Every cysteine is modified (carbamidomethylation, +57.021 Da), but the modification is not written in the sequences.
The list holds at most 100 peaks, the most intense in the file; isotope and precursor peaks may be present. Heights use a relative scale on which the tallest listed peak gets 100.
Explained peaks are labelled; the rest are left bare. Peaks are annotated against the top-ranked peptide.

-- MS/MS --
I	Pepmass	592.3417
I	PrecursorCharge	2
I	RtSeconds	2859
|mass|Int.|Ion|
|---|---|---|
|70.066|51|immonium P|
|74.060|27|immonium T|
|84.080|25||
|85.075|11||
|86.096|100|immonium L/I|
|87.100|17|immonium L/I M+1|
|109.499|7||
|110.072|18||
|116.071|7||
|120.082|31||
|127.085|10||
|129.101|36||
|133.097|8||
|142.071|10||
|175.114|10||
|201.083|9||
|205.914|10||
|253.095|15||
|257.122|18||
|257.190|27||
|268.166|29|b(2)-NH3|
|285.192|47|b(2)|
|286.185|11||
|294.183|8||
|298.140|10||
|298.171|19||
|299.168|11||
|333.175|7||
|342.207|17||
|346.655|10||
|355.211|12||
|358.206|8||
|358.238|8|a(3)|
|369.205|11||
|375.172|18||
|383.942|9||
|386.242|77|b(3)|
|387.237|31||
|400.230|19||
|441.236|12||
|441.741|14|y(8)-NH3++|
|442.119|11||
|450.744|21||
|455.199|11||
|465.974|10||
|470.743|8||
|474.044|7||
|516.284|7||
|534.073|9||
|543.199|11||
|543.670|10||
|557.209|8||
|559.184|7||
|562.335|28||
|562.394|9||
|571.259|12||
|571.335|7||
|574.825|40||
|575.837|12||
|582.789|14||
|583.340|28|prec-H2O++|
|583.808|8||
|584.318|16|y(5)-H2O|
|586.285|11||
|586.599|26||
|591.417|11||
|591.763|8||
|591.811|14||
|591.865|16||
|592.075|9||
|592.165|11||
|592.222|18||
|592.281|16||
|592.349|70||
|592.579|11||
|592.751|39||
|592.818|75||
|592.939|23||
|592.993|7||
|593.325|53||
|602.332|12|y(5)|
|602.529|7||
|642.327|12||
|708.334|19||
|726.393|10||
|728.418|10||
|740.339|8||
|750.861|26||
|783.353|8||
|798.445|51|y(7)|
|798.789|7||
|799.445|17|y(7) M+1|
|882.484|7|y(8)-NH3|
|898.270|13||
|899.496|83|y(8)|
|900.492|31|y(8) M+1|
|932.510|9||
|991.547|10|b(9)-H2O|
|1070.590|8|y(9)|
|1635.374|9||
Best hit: LK[Carbamyl]TPVENALR (90%)
Molecular formula: C51H90N16O16 | Calculated monoisotopic mass: 1182.6721 Da | Matched intensity: 33% | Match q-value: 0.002 | Precursor neutral mass: 1182.669 Da

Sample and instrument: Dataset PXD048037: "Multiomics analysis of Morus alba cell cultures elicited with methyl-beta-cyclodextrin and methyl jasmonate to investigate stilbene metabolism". The sample comes from Morus alba. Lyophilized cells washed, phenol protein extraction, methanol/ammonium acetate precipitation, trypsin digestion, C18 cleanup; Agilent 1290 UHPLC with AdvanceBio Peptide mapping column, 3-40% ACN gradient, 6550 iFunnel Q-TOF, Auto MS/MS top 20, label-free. The sample: material: suspension culture cells; extract: total protein, phenol extraction, tryptic digest. The protease used was trypsin. Mass spectrometer: 6550 iFunnel Q-TOF LC/MS. Fragmentation method: CID.